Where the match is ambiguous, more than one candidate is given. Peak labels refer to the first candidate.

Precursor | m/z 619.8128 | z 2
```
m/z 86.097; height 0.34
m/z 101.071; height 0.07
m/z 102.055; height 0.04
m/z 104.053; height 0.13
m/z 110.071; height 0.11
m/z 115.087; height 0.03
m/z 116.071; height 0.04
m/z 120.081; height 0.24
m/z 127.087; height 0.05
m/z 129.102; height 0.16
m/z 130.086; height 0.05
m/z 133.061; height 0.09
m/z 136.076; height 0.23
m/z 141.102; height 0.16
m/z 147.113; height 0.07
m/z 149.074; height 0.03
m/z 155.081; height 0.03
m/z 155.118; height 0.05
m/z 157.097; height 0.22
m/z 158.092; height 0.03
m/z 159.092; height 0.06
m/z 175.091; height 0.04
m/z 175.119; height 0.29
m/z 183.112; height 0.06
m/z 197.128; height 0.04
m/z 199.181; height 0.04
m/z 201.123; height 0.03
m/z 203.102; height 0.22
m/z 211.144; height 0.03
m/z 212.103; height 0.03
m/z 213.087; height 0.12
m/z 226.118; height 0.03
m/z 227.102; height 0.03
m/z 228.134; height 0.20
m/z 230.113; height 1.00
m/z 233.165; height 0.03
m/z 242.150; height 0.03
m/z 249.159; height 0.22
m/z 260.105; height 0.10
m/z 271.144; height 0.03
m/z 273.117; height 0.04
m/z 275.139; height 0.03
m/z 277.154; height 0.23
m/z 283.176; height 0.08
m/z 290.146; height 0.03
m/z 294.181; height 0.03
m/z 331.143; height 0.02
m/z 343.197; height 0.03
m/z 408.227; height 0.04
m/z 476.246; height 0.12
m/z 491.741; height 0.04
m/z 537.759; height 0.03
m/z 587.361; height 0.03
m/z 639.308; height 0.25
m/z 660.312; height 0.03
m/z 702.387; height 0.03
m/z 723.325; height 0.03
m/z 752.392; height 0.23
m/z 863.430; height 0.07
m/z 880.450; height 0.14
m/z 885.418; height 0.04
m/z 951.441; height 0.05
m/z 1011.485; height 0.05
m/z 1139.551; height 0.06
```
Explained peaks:
imm L/I: 86.097
imm Q: 101.071
imm M: 104.053
a2: 129.102
imm Y: 136.076
b2: 157.097
y1-NH3: 158.092
y1: 175.119
b3: 228.134
int(GAM): 260.105
y2-NH3: 273.117
y2: 290.146
int(AMQ): 331.143
y4: 476.246
y5: 639.308
y6: 752.392
y7-NH3: 863.430
y7: 880.450
y8: 1011.485
y10: 1139.551
Putative peptide: VGAMQLYSVDR
Certainty: 99%
Modified residues: none | Formula: C53H87N15O17S | Calculated mass: 1237.6125 Da | Precursor error: -1.2 ppm | Bonds covered: 9 of 10 | Neutral mass: 1237.611 Da

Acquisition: The sample comes from Homo sapiens. Recorded for this sample: material: colon mucosa biopsy (sigmoid); clinical group: ulcerative colitis (non-inflamed tissue); method: nanoLC C18, Q Exactive Plus, positive DDA, label-free. MS2 fragmentation method: HCD.